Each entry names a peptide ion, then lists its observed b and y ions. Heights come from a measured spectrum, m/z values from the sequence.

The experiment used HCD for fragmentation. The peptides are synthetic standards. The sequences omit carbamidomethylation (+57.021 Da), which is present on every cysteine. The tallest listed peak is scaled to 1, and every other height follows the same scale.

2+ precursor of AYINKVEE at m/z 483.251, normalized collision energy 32
148.0604(0.37) <y1>
235.1077(0.85) <b2>
277.1030(0.07) <y2>
348.1918(0.05) <b3>
366.2003(0.04) <y6(2+)>
376.1714(0.04) <y3>
462.2347(0.04) <b4>
504.2664(0.42) <y4>
618.3093(1.00) <y5>
689.3981(0.15) <b6>
731.3934(0.92) <y6>
818.4407(0.08) <b7>
894.4567(0.08) <y7>

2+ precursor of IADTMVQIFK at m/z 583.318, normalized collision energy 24
147.1128(0.05) <y1>
185.1284(0.42) <b2>
294.1812(0.08) <y2>
300.1554(0.13) <b3>
401.2031(0.07) <b4>
407.2653(0.04) <y3>
491.2573(0.03) <y8(2+)>
526.7759(0.01) <y9(2+)>
532.2435(0.05) <b5>
535.3239(0.10) <y4>
631.3120(0.03) <b6>
634.3923(0.22) <y5>
759.3705(0.03) <b7>
765.4327(0.18) <y6>
866.4804(0.20) <y7>
872.4546(0.03) <b8>
981.5074(1.00) <y8>
1019.5230(0.03) <b9>
1052.5444(0.46) <y9>

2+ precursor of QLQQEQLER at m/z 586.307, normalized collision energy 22
175.1190(0.33) <y1>
242.1499(0.44) <b2>
304.1616(0.49) <y2>
370.2085(0.27) <b3>
401.7063(0.11) <y6(2+)>
417.2456(0.50) <y3>
465.7356(0.53) <y7(2+)>
498.2671(0.05) <b4>
522.2776(0.11) <y8(2+)>
545.3042(0.63) <y4>
627.3097(0.08) <b5>
674.3468(0.76) <y5>
755.3682(0.04) <b6>
802.4053(1.00) <y6>
868.4523(0.04) <b7>
930.4639(0.92) <y7>
997.4949(0.03) <b8>
1043.5480(0.07) <y8>

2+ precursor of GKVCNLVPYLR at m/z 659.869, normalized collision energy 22
175.1190(0.11) <y1>
186.1237(0.30) <b2>
285.1921(0.18) <b3>
288.2030(0.02) <y2>
445.2228(0.09) <b4>
451.2664(0.02) <y3>
517.7762(0.03) <y8(2+)>
548.3191(1.00) <y4>
559.2657(0.04) <b5>
567.3104(0.09) <y9(2+)>
631.3579(0.07) <y10(2+)>
647.3875(0.35) <y5>
672.3497(0.14) <b6>
760.4716(0.09) <y6>
771.4182(0.46) <b7>
868.4709(0.02) <b8>
874.5145(0.14) <y7>
1031.5343(0.02) <b9>
1034.5452(0.31) <y8>
1133.6135(0.22) <y9>
1144.6183(0.05) <b10>

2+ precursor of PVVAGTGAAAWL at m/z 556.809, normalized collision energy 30
132.1019(0.52) <y1>
197.1284(0.40) <b2>
296.1969(0.25) <b3>
318.1812(0.78) <y2>
367.2340(0.27) <b4>
525.3031(0.12) <b6>
582.3246(0.16) <b7>
653.3617(0.49) <b8>
724.3988(0.89) <b9>
795.4359(1.00) <b10>
981.5153(0.05) <b11>